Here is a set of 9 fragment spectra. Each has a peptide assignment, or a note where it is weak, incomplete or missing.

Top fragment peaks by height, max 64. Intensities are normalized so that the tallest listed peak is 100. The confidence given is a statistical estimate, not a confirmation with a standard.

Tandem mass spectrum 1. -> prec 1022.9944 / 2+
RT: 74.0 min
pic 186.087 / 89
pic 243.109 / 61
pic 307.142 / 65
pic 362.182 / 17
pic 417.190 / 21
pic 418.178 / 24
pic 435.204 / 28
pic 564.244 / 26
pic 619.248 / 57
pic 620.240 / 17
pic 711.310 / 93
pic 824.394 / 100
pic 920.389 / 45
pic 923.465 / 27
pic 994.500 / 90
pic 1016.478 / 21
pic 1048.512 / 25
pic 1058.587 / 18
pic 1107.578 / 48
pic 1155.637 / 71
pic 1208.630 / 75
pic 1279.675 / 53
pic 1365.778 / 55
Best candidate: (+57.02)-AGGFNDFATLAVIFEQC(+57.02)K, likely
Observed mass: 2043.974 Da
Marked peaks:
y2 +C(+57.02)K: 307.142
y3 +Q: 435.204
y4 +E: 564.244
y5 +F: 711.310
y6 +I: 824.394
y7 +V: 923.465
y8 +A: 994.500
y9 +L: 1107.578
y10 +T: 1208.630
y11 +A: 1279.675
b2 +(+57.02)-AG: 186.087
b3 +G: 243.109
b6 +FND: 619.248
y3-H2O: 417.190
y3-NH3: 418.178
b9-H2O: 920.389

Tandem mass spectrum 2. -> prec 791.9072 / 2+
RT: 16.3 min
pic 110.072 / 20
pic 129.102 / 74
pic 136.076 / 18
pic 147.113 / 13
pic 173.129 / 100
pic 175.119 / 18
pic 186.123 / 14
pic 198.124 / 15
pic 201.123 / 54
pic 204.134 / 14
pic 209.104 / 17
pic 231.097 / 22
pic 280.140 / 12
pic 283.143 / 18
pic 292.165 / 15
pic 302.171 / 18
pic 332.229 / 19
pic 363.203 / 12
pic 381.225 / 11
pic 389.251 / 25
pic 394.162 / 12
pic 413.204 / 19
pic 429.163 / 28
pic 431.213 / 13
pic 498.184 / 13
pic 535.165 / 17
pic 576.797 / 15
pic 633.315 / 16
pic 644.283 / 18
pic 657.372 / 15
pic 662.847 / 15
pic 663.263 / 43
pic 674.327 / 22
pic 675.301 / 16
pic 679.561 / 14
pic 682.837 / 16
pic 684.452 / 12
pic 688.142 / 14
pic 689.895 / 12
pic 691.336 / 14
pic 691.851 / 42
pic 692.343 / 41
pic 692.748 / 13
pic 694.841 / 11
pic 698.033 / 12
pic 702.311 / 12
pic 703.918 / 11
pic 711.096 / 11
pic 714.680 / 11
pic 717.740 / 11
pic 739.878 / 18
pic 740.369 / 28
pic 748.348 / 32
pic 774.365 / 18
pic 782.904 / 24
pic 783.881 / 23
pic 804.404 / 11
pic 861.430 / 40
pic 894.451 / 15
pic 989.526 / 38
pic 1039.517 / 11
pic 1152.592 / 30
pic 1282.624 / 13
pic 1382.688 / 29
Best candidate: TVTEYKIDEDGK(+57.02)K, possible; alternatively TVTEYKIDE(+57.02)DGKK, unlikely
Observed mass: 1581.800 Da
Marked peaks, taking the likeliest candidate:
y1 +K: 147.113
y2 +K(+57.02): 332.229
y3 +G: 389.251
y5 +ED: 633.315
y6 +D: 748.348
y7 +I: 861.430
y8 +K: 989.526
y9 +Y: 1152.592
y9++: 576.797
y11 +TE: 1382.688
y11++: 691.851
b2 +TV: 201.123
b3 +T: 302.171
b4 +E: 431.213
y1-H2O: 129.102
y11-H2O++: 682.837
b4-H2O: 413.204
a2: 173.129
precursor-H2O++: 782.904
int(TE): 231.097
int(YK): 292.165
int(TEY): 394.162
immonium Y: 136.076

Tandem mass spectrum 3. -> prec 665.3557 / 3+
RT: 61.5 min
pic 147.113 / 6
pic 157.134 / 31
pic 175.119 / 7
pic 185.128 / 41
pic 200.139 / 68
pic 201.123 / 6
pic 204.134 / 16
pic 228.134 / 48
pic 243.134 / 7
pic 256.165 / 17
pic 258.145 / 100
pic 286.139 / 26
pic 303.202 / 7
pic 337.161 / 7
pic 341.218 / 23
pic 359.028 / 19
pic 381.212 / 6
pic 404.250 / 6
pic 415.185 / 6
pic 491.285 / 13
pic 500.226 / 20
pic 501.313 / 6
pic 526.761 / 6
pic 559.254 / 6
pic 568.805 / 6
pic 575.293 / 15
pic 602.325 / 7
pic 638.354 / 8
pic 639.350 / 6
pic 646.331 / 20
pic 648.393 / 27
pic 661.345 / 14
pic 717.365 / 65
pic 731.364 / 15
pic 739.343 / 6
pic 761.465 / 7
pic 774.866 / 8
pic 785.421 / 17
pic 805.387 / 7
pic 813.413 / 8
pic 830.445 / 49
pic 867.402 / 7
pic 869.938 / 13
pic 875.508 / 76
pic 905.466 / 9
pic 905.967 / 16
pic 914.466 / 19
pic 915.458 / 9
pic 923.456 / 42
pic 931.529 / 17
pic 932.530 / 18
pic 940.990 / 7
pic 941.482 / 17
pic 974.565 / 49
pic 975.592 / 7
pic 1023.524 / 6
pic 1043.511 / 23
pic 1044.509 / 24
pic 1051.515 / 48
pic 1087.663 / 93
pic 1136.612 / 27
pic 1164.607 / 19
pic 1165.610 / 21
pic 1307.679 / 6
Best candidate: IAALQAFADQLIAAGHYAK with a sodium ion in place of a proton (+21.982 Da) (unlocalised), probable
Protein: Spectrin alpha chain, non-erythrocytic 1 (SPTAN1, Q13813)
Residues: 1501-1519
Species: Homo sapiens
Observed mass: 1993.045 Da
Marked peaks:
y1 +K: 147.113
y3 +YA: 381.212
y5 +GH: 575.293
y6 +A: 646.331
y7 +A: 717.365
y8 +I: 830.445
y15++: 813.413
y16++ +L: 869.938
y17++ +A: 905.466
y18++ +A: 940.990
b2 +IA: 185.128
b3 +A: 256.165
b9: 923.456
b10 +Q: 1051.515
b11 +L: 1164.607
y2-H2O: 200.139
y2-NH3: 201.123
b18-H2O++: 915.458
a2: 157.134
a10: 1023.524
a11: 1136.612
int(AAGH): 337.161
y17++ isotope: 905.967
b11 isotope: 1165.610

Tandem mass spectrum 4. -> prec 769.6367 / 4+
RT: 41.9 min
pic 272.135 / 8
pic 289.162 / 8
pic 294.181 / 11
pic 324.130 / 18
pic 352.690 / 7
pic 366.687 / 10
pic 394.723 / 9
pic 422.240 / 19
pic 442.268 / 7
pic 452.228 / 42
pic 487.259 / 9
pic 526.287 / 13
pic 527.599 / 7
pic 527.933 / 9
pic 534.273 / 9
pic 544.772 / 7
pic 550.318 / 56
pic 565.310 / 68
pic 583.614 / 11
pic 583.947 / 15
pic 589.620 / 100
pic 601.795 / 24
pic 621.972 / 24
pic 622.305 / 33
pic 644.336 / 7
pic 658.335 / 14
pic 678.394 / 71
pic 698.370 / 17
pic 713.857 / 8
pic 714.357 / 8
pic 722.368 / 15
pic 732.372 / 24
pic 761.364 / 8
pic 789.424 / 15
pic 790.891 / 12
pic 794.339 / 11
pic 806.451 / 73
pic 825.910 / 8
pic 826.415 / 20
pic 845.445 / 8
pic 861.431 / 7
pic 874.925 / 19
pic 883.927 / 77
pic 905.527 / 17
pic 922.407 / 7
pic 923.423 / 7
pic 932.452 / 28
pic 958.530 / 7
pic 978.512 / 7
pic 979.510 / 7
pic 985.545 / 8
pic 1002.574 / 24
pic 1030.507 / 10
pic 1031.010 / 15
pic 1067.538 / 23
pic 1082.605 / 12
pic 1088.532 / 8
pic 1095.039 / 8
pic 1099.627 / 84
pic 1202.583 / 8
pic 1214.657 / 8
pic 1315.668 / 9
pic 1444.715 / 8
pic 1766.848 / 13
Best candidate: no reliable match
Observed mass: 3074.518 Da

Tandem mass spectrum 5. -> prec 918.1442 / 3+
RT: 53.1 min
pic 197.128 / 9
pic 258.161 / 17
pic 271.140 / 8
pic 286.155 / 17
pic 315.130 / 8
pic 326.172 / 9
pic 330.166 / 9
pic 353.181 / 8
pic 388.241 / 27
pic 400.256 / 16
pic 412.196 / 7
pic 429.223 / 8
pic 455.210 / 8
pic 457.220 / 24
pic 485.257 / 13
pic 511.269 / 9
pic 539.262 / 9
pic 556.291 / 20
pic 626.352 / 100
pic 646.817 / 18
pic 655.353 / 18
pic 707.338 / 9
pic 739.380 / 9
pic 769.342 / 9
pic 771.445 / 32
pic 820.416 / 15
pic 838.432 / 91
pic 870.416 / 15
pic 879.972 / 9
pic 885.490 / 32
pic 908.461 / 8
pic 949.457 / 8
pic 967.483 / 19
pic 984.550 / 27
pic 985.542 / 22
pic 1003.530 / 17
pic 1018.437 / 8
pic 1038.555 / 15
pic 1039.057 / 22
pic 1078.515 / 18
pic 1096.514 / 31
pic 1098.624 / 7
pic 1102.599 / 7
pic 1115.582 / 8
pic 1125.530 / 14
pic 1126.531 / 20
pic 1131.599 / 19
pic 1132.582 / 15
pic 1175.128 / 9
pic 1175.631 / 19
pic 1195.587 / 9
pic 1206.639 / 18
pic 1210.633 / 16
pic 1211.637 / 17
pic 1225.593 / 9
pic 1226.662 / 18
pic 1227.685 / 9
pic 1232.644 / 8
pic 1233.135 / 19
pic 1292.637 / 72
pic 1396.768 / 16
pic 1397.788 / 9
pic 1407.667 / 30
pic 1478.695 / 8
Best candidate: unassigned
Observed mass: 2751.411 Da

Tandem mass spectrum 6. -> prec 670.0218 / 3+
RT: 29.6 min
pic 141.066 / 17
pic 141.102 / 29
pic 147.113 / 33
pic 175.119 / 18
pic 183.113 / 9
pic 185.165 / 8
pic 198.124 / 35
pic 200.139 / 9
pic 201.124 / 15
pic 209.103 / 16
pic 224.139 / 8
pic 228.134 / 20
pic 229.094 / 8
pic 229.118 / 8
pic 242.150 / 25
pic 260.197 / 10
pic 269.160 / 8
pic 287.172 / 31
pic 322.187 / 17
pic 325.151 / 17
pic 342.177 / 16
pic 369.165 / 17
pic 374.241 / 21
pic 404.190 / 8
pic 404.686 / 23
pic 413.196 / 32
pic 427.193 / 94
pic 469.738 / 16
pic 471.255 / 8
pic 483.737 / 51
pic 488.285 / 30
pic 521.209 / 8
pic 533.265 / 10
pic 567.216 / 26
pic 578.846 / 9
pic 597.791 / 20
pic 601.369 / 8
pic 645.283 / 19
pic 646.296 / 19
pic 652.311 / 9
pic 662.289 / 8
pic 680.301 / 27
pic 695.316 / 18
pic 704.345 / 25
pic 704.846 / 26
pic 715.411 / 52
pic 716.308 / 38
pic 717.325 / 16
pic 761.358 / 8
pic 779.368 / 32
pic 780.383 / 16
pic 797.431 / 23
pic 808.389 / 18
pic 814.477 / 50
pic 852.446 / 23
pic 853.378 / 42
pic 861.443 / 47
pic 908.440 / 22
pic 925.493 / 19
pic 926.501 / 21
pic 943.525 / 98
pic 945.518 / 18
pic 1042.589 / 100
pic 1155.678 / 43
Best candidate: (+57.02)-TKENDAHLVEVNLNNIK, possible; alternatively TK(+57.02)ENDAHLVEVNLNNIK, unlikely
Observed mass: 2007.044 Da
Marked peaks, taking the likeliest candidate:
y1 +K: 147.113
y2 +I: 260.197
y3 +N: 374.241
y4 +N: 488.285
y5 +L: 601.369
y6 +N: 715.411
y7 +V: 814.477
y8 +E: 943.525
y9 +V: 1042.589
y10 +L: 1155.678
y15++: 861.443
y16++ +K: 925.493
b2 +(+57.02)-TK: 287.172
b5 +END: 645.283
b7 +AH: 853.378
b7++: 427.193
b8++ +L: 483.737
b9++ +V: 533.265
b10++ +E: 597.791
b12++ +VN: 704.345
y4-NH3: 471.255
y8-NH3: 926.501
y15-H2O++: 852.446
b2-H2O: 269.160
int(NL-CO): 200.139
int(VE-CO): 201.124
int(AH): 209.103
int(NL): 228.134
int(NN): 229.094
int(VE): 229.118
int(AHL): 322.187
int(NLN): 342.177
b12++ isotope: 704.846

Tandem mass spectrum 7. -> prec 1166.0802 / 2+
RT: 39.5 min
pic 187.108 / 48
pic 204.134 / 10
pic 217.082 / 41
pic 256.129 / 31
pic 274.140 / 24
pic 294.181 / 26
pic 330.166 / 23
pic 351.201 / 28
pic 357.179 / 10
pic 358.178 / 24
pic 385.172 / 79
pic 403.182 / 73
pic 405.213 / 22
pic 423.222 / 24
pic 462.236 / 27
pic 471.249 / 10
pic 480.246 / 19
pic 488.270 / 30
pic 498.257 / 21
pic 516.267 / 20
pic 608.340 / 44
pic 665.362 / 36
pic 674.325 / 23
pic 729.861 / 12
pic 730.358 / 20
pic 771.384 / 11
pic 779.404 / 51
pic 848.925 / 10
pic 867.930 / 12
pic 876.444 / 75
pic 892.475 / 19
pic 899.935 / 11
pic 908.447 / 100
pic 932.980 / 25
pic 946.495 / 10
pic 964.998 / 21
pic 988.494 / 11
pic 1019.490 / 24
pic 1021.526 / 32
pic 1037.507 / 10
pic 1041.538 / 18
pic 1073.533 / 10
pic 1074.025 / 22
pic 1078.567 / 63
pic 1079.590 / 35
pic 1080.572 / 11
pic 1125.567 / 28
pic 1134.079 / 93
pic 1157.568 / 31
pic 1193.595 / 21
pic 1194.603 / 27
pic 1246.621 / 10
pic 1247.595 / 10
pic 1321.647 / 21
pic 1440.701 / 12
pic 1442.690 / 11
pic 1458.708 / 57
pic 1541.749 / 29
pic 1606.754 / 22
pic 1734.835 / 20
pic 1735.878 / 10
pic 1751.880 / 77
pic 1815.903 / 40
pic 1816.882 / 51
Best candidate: SVSELPIM(+15.99)HQDWLNGK(+57.02)EFK, possible; alternatively SVSELPIM(+15.99)HQDWLNGKE(+57.02)FK, unlikely
Observed mass: 2330.146 Da
Marked peaks, taking the likeliest candidate:
y2 +FK: 294.181
y3 +E: 423.222
y4 +K(+57.02): 608.340
y5 +G: 665.362
y6 +N: 779.404
y8 +WL: 1078.567
y9 +D: 1193.595
y10 +Q: 1321.647
y11 +H: 1458.708
y11++: 729.861
y14++ +PIM(+15.99): 908.447
b2 +SV: 187.108
b3 +S: 274.140
b4 +E: 403.182
b5 +L: 516.267
b17++: 1019.490
y3-H2O: 405.213
y11-H2O: 1440.701
y12-CH4SO: 1541.749
y14-CH4SO: 1751.880
y14-CH4SO++: 876.444
y14-NH3++: 899.935
b3-H2O: 256.129
b4-H2O: 385.172
b5-H2O: 498.257
b9-CH4SO: 946.495
a5: 488.270
precursor-CH4SO++: 1134.079
precursor-NH3++: 1157.568
int(SE): 217.082
int(SEL): 330.166
int(PIM(+15.99)): 358.178
int(K(+57.02)EF): 462.236
y11++ isotope: 730.358
y9 isotope: 1194.603

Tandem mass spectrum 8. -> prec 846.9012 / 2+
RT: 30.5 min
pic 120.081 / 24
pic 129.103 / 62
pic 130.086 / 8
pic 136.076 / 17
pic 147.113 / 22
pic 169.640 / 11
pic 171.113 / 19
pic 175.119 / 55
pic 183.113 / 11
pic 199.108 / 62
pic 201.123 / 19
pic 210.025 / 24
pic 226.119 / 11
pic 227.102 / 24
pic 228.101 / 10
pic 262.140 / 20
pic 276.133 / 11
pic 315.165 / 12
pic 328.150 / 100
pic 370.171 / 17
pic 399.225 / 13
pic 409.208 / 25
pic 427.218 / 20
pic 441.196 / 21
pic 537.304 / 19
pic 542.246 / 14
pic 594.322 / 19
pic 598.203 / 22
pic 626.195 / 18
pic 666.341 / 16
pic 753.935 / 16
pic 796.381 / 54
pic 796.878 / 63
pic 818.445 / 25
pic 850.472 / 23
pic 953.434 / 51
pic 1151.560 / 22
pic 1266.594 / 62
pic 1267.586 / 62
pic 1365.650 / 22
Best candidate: TPEVDDE(+57.02)ALEKFDK, possible; alternatively TPEVDD(+57.02)EALEKFDK, unlikely
Observed mass: 1691.788 Da
Marked peaks, taking the likeliest candidate:
y1 +K: 147.113
y2 +D: 262.140
y3 +F: 409.208
y4 +K: 537.304
y5 +E: 666.341
y7 +AL: 850.472
y9 +DE(+57.02): 1151.560
y10 +D: 1266.594
y11 +V: 1365.650
y13++ +PE: 796.381
b2 +TP: 199.108
b3 +E: 328.150
b4 +V: 427.218
b5 +D: 542.246
y1-H2O: 129.103
y1-NH3: 130.086
a2: 171.113
a4: 399.225
int(PE): 227.102
int(PEVD): 441.196
immonium F: 120.081
y13++ isotope: 796.878

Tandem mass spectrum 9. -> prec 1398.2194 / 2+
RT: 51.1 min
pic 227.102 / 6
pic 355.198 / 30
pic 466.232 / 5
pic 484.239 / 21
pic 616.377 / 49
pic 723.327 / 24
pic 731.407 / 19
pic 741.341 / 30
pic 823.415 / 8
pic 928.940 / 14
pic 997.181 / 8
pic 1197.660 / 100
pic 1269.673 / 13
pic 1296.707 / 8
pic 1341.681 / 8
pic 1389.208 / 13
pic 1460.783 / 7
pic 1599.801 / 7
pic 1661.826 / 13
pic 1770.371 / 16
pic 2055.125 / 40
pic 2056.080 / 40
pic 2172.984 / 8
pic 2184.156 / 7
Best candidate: EQPEKEPELQQYVPQLQN(+0.98)NTILR, probable
Protein: Eukaryotic translation initiation factor 3 subunit A (EIF3A, Q14152)
Residues: 416-438
Species: Homo sapiens
Observed mass: 2794.424 Da
Marked peaks:
y5: 616.377
y6 +N(+0.98): 731.407
y10: 1197.660
y11 +V: 1296.707
y17: 2055.125
y18 +E: 2184.156
y21++ +PEK: 1269.673
b6: 741.341
b6-H2O: 723.327
precursor-H2O++: 1389.208
int(PE): 227.102
int(PEK): 355.198
int(PEKE): 484.239

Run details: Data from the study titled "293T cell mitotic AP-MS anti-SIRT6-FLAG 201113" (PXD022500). organism=Homo sapiens. Recorded for this sample: strain: HEK293T; material: cells; treatment: paclitaxel (mitotic arrest); time: mitosis; medium: DMEM with 10% fetal bovine serum; extract: anti-FLAG immunoprecipitation, in-gel digest. Digested with trypsin. Data were collected with HCD fragmentation on Q Exactive HF.